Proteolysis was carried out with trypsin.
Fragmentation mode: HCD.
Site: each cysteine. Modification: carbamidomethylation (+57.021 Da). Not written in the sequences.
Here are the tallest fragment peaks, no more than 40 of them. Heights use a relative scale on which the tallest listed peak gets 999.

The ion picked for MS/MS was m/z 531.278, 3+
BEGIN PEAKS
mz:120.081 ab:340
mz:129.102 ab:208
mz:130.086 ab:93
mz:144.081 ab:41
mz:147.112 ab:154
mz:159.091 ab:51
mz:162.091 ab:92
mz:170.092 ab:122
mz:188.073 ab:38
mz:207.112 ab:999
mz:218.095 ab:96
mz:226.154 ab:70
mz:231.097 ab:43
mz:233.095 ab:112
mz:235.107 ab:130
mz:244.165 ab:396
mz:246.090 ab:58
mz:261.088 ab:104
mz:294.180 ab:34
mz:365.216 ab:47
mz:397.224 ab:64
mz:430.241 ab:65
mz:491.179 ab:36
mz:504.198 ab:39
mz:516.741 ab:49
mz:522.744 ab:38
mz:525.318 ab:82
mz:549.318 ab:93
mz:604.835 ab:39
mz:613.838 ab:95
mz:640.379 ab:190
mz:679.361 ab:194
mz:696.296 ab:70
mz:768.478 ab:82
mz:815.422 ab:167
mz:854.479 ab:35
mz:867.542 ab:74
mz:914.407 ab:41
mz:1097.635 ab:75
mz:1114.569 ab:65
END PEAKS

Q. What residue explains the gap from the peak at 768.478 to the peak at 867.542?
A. The spacing of 99.064 matches valine (V), whose residue mass is 99.068.

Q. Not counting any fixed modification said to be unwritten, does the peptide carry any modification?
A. The answer is no.

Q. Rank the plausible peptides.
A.
  SFMETEVKPLWPK (confidence 99%)

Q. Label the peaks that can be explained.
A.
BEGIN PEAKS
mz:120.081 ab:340 imm(F)
mz:129.102 ab:208 y_1-H2O
mz:130.086 ab:93 y_1-NH3
mz:144.081 ab:41 unknown
mz:147.112 ab:154 y_1
mz:159.091 ab:51 imm(W)
mz:162.091 ab:92 unknown
mz:170.092 ab:122 unknown
mz:188.073 ab:38 unknown
mz:207.112 ab:999 a_2
mz:218.095 ab:96 unknown
mz:226.154 ab:70 y_2-H2O
mz:231.097 ab:43 internal ET
mz:233.095 ab:112 internal ME-CO
mz:235.107 ab:130 b_2
mz:244.165 ab:396 y_2
mz:246.090 ab:58 unknown
mz:261.088 ab:104 internal ME
mz:294.180 ab:34 unknown
mz:365.216 ab:47 unknown
mz:397.224 ab:64 internal PLW
mz:430.241 ab:65 y_3
mz:491.179 ab:36 internal METE
mz:504.198 ab:39 unknown
mz:516.741 ab:49 b_9-NH3^2
mz:522.744 ab:38 unknown
mz:525.318 ab:82 y_4-H2O
mz:549.318 ab:93 y_9^2
mz:604.835 ab:39 y_10-H2O^2
mz:613.838 ab:95 y_10^2
mz:640.379 ab:190 y_5
mz:679.361 ab:194 y_11^2
mz:696.296 ab:70 unknown
mz:768.478 ab:82 y_6
mz:815.422 ab:167 unknown
mz:854.479 ab:35 unknown
mz:867.542 ab:74 y_7
mz:914.407 ab:41 unknown
mz:1097.635 ab:75 y_9
mz:1114.569 ab:65 unknown
END PEAKS

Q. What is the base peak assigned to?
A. mz=207.112; ion=a_2; description=the first 2 residues (SF), charge 1+, minus CO